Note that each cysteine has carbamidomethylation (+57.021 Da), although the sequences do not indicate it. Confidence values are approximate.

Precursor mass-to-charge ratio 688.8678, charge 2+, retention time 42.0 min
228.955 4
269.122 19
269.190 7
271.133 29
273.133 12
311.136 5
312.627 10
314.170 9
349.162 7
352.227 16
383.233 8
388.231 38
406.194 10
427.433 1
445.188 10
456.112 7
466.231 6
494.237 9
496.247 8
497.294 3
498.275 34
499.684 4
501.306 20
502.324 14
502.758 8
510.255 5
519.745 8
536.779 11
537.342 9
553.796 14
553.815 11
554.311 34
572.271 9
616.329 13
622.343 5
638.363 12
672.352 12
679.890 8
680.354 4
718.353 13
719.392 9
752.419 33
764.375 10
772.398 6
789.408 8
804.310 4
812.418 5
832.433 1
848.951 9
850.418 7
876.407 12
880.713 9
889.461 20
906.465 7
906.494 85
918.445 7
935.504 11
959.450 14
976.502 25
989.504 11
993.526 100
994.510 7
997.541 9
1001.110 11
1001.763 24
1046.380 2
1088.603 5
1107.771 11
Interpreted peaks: 388.231 is y3 | 501.306 is y4 | 638.363 is y5 | 752.419 is y6 | 906.494 is y8 | 993.526 is y9 | 553.815 is y10(2+) | 271.133 is b2 | 876.407 is b8 | 989.504 is b9 | 832.433 is y7-NH3 | 889.461 is y8-NH3 | 976.502 is y9-NH3 | 1088.603 is y10-H2O | 510.255 is b5-H2O | 680.354 is parent-NH3(2+) | 269.122 is int(GPN) | 349.162 is int(PNH)
Likeliest peptide: [Formyl]-ELLSGPNHINVR
Assignment confidence: 80%
Next best: other (20%)
Observed mass: 1375.721 Da

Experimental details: Sample conditions: extract: PBS wash with protease inhibitors. Proteins were subjected to digestion with trypsin. Run on timsTOF Pro.